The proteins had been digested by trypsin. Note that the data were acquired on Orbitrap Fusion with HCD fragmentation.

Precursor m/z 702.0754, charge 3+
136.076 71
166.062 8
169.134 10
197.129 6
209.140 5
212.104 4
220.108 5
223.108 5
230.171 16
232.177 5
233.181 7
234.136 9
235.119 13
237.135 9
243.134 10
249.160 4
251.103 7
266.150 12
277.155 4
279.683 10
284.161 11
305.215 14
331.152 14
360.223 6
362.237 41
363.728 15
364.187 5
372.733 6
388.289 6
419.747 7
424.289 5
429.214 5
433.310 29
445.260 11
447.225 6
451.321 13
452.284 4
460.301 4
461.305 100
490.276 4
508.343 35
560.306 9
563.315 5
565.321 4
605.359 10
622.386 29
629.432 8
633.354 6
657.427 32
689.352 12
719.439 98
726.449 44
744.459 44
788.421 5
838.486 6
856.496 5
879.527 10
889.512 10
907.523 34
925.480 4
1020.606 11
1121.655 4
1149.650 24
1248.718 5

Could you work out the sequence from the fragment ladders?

The precursor has m/z 702.0754 and charge 3+, which gives a neutral mass of 2103.204 Da.

Beginning at water plus a proton (19.018), read the y ions from the C-terminus:
y1 451.321: +432.303 = K(+304.21)
y2 508.343: +57.022 = G
y3 622.386: +114.043 = N
y4 719.439: +97.053 = P
y5 856.496: +137.057 = H
MH+ exceeds the last y ion by 1247.72, corresponding to an unassigned stretch

With a proton (1.007) as the starting point, the b ladder from the N-terminus reads:
b1 362.237: +361.230 = G with the terminal +304.21
b2 461.305: +99.068 = V
b4 657.427: +196.122 = tentatively P + V, order unknown
b5 744.459: +87.032 = S
b6 907.523: +163.064 = Y
b7 1020.606: +113.083 = L/I
b8 1149.650: +129.044 = E
b9 1248.718: +99.068 = V

These singly charged ions give only part of the sequence: [TMTpro]-GV(196.122 Da)SYLEVHPNGK[TMTpro]. Any L could be I.

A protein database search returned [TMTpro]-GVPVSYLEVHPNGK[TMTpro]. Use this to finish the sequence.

196.122: PV, 196.121 by calculation
Whole peptide: calculated 2103.197 Da, measured 2103.204.

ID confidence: 0.99
Assignments:
136.076 Imm-Y
169.134 int. VP-CO
197.129 int. VP
209.140 int. VH-CO
212.104 int. PN
223.108 int. SY-CO
235.119 int. HP
237.135 int. VH
243.134 int. LE
249.160 int. YL-CO
251.103 int. SY
266.150 int. PVS-H2O
277.155 int. YL
284.161 int. PVS
305.215 cleaved tag
360.223 y4++
362.237 b1
364.187 int. SYL
433.310 a2
447.225 int. PVSY
451.321 y1
461.305 b2
508.343 y2
560.306 int. PVSYL
605.359 y3-NH3
622.386 y3
629.432 a4
657.427 b4
689.352 int. PVSYLE
719.439 y4
726.449 b5-H2O
744.459 b5
856.496 y5
879.527 a6
889.512 b6-H2O
907.523 b6
1020.606 b7
1121.655 a8
1149.650 b8
1248.718 b9